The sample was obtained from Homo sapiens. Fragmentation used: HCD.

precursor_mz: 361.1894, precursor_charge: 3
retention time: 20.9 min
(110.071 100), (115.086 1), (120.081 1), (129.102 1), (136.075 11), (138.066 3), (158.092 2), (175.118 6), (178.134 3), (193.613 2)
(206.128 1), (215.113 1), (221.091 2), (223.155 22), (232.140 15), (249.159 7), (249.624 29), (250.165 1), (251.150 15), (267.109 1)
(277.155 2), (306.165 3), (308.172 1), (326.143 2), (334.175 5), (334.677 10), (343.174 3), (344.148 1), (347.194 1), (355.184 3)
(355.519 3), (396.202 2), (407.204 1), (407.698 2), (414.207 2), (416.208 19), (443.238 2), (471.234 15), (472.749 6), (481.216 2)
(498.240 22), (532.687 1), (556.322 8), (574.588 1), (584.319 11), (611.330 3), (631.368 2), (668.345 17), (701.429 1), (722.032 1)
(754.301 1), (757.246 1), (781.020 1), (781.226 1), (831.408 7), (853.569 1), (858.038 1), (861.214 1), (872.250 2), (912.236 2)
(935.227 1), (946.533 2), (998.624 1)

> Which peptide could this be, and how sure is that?
1. HLYGLHEGR | 99%

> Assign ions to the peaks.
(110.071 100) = Imm-H, (115.086 1) = unassigned, (120.081 1) = unassigned, (129.102 1) = unassigned, (136.075 11) = Imm-Y, (138.066 3) = unassigned, (158.092 2) = y1-NH3, (175.118 6) = y1, (178.134 3) = unassigned, (193.613 2) = unassigned
(206.128 1) = unassigned, (215.113 1) = y2-NH3, (221.091 2) = internal YG, (223.155 22) = a2, (232.140 15) = y2, (249.159 7) = internal LY-CO, (249.624 29) = y4 2+, (250.165 1) = unassigned, (251.150 15) = b2, (267.109 1) = internal HE
(277.155 2) = internal LY, (306.165 3) = y5 2+, (308.172 1) = internal GLH, (326.143 2) = unassigned, (334.175 5) = internal LYG, (334.677 10) = y6 2+, (343.174 3) = y3-H2O, (344.148 1) = unassigned, (347.194 1) = unassigned, (355.184 3) = precursor-H2O 3+
(355.519 3) = precursor-H2O 3+ 13C, (396.202 2) = b3-H2O, (407.204 1) = y7-H2O 2+, (407.698 2) = y7-NH3 2+, (414.207 2) = unassigned, (416.208 19) = y7 2+, (443.238 2) = a4, (471.234 15) = b4, (472.749 6) = y8 2+, (481.216 2) = y4-NH3
(498.240 22) = y4, (532.687 1) = unassigned, (556.322 8) = a5, (574.588 1) = unassigned, (584.319 11) = b5, (611.330 3) = y5, (631.368 2) = unassigned, (668.345 17) = y6, (701.429 1) = unassigned, (722.032 1) = unassigned
(754.301 1) = unassigned, (757.246 1) = unassigned, (781.020 1) = unassigned, (781.226 1) = unassigned, (831.408 7) = y7, (853.569 1) = unassigned, (858.038 1) = unassigned, (861.214 1) = unassigned, (872.250 2) = unassigned, (912.236 2) = unassigned
(935.227 1) = unassigned, (946.533 2) = unassigned, (998.624 1) = unassigned

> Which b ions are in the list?
b2, b4 and b5.

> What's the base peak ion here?
The peak at m/z 110.071 is assigned to Imm-H, which represents the immonium ion of histidine.